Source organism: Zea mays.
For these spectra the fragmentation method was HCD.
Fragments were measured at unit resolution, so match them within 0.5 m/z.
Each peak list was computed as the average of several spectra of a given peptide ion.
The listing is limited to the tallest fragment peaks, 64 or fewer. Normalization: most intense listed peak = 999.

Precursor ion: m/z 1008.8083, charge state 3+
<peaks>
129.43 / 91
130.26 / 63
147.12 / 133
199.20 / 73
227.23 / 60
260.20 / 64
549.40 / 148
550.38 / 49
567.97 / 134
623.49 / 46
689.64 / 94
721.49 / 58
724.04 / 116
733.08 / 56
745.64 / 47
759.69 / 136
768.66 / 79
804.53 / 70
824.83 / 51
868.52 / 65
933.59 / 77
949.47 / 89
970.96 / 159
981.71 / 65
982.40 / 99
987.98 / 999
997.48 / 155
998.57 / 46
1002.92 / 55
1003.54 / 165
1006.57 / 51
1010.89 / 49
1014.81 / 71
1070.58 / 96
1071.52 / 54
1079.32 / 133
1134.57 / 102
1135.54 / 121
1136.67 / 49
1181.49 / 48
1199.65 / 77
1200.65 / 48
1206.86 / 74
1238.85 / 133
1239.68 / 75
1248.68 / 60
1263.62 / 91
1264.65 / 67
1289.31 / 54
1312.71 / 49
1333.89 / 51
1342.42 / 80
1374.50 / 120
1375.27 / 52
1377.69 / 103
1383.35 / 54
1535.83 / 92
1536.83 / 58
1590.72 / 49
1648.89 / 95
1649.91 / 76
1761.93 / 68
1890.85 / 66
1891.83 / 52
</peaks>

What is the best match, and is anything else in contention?
DNSGFITRDELESALIEHEM(ox)GDTSTIK (near certain)

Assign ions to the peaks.
y1 (147.12) | y2 (260.20) | y5 (549.40) | y5 13C (550.38) | y10 2+ (567.97) | b12 2+ (689.64) | y7 (721.49) | b13-H2O 2+ (724.04) | b13 2+ (733.08) | y13 2+ (745.64) | b14-H2O 2+ (759.69) | y8 (868.52) | y26 3+ (970.96) | y9 (997.48) | y9 13C (998.57) | p-H2O 3+ (1002.92) | b9 (1006.57) | b18 2+ (1014.81) | b19 2+ (1079.32) | y10 (1134.57) | b10 (1135.54) | b22 2+ (1238.85) | b11 (1248.68) | y11 (1263.62) | y11 13C (1264.65) | b23 2+ (1289.31) | b25-H2O 2+ or b25-NH3 2+ (1374.50) | b12 (1377.69) | b25 2+ (1383.35) | b14 (1535.83) | b14 13C (1536.83) | b15 (1648.89) | b15 13C (1649.91) | b16 (1761.93) | b17 (1890.85) | b17 13C (1891.83)

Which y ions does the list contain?
y1, y2, y5, y7, y8, y9, y10, y11, y13 and y26.

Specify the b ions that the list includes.
b9, b10, b11, b12, b13, b14, b15, b16, b17, b18, b19, b22, b23 and b25.